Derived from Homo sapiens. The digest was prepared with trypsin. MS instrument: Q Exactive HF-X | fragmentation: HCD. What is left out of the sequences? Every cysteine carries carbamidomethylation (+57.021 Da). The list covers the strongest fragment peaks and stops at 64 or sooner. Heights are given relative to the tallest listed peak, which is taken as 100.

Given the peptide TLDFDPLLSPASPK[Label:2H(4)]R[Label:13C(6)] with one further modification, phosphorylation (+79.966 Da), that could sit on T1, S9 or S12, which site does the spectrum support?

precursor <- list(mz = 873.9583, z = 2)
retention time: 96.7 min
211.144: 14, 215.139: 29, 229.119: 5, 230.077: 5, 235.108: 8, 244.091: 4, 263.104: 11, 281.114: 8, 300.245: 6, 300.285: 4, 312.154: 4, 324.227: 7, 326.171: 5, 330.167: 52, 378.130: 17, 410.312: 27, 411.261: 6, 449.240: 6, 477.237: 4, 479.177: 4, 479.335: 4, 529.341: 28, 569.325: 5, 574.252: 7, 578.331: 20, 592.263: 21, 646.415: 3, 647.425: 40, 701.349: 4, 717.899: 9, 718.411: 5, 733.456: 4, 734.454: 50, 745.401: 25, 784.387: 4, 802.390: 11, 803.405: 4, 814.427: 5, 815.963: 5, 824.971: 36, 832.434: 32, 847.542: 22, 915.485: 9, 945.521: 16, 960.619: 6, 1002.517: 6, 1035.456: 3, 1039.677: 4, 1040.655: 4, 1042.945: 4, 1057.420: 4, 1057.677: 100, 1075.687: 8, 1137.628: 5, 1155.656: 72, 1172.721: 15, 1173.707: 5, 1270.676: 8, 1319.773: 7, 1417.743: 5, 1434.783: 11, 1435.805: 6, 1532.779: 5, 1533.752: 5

Answer: S12 (TLDFDPLLSPAS[Phospho]PK[Label:2H(4)]R[Label:13C(6)]). Judged by y6 at 745.401 and b9 at 1002.517, the fit is to S12 and not to S9. On the basis of b3 at 330.167, y7 at 832.434 and y10 at 1155.656, the site that fits is S12, not T1.

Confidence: near certain, 99%
Fragment ions:
mz,ion
410.31,y3 +PK[Label:2H(4)]R[Label:13C(6)]
745.40,y6 +PAS[Phospho]
832.43,y7 +S
945.52,y8 +L
1155.66,y10 +PL
578.33,y10++
1270.68,y11 +D
1417.74,y12 +F
1532.78,y13 +D
215.14,b2 +TL
330.17,b3 +D
477.24,b4 +F
592.26,b5 +D
915.49,b8 +PLL
1002.52,b9 +S
479.34,y4-H3PO4
647.43,y6-H3PO4
734.45,y7-H3PO4
814.43,y7-H2O
847.54,y8-H3PO4
960.62,y9-H3PO4
1057.68,y10-H3PO4
529.34,y10-H3PO4++
569.33,y10-H2O++
1319.77,y12-H3PO4
717.90,y13-H3PO4++
312.15,b3-H2O
574.25,b5-H2O
784.39,b7-H2O
449.24,a4
824.97,precursor-H3PO4++
211.14,PL internal
229.12,LD internal
235.11,DF-CO internal
263.10,DF internal
324.23,PLL internal
326.17,DPL internal
378.13,DFD internal
411.26,PLLS internal